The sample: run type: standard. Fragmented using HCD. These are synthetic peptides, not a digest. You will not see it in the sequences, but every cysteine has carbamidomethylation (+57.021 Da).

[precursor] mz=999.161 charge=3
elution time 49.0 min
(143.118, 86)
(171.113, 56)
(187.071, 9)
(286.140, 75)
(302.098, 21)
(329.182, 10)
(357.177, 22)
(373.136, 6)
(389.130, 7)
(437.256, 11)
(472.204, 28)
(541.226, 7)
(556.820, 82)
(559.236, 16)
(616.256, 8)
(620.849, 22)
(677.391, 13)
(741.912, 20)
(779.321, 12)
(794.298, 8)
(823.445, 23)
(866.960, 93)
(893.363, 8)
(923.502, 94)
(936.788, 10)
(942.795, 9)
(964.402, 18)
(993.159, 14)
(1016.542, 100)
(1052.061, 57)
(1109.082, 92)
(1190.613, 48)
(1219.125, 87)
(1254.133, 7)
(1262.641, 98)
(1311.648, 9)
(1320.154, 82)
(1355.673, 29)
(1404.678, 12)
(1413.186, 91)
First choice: AVDADSGYNAWLSYELQPAAGGARIPFR, 0.99
Modifications: none
Precursor neutral mass: 2994.461 Da
Labelled peaks: 143.118: a2, 171.113: b2, 187.071: int DA, 286.140: b3, 302.098: int DAD, 329.182: a4, 357.177: b4, 389.130: int DADS, 437.256: y8^2, 472.204: b5, 541.226: b6-H2O, 556.820: y11^2, 559.236: b6, 616.256: b7, 620.849: y12^2, 677.391: y13^2, 741.912: y14^2, 779.321: b8, 823.445: y15^2, 866.960: y16^2, 893.363: b9, 923.502: y17^2, 964.402: b10, 993.159: p-H2O^3, 1016.542: y18^2, 1052.061: y19^2, 1109.082: y20^2, 1190.613: y21^2, 1219.125: y22^2, 1254.133: y23-NH3^2, 1262.641: y23^2, 1311.648: y24-NH3^2, 1320.154: y24^2, 1355.673: y25^2, 1404.678: y26-NH3^2, 1413.186: y26^2